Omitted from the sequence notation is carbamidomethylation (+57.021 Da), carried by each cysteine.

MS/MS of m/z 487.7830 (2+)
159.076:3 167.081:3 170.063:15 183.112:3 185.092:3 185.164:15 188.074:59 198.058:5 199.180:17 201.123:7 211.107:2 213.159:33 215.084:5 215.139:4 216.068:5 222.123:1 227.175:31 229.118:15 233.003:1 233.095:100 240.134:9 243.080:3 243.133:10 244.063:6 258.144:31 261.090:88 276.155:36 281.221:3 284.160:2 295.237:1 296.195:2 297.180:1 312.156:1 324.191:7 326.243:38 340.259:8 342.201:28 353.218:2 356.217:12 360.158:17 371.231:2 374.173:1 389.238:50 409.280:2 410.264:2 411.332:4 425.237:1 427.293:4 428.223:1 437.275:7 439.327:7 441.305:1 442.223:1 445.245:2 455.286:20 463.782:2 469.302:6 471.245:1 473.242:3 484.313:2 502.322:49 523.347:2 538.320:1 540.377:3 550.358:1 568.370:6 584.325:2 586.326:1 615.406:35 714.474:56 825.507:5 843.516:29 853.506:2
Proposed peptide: MEVILLEK
ID confidence: confident
Modified residues: none
Formula: C44H79N9O13S
Monoisotopic mass: 973.5518 Da
Precursor error: -0.4 ppm
Explained intensity: 81%
Bond coverage: 6 of 7
Order taken from the database: E7-K8
Annotated peaks:
ion	m/z
int(VI-28)	185.164
int(IL-28)	199.180
int(EV-28)	201.123
int(EV-18)	211.107
int(VI)	213.159
int(LE-28)	215.139
int(IL)	227.175
int(EV)	229.118
a2	233.095
b2-18	243.080
int(LE)	243.133
y2-18	258.144
b2	261.090
y2	276.155
int(EVI-18)	324.191
int(VIL)	326.243
int(ILL)	340.259
int(EVI)	342.201
int(LLE)	356.217
b3	360.158
y3-18	371.231
y3	389.238
int(VILL)	439.327
a4	445.245
int(EVIL)	455.286
int(ILLE)	469.302
b4	473.242
y4-18	484.313
y4	502.322
b5	586.326
y5	615.406
y6	714.474
y7-18	825.507
y7	843.516

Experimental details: Biological source: Pseudomonas aeruginosa PAO1. Experimental condition: material: cells; medium: M9 minimal medium; time: 16 h (mid-log phase). Protease for the digest: trypsin. Source instrument: Q Exactive.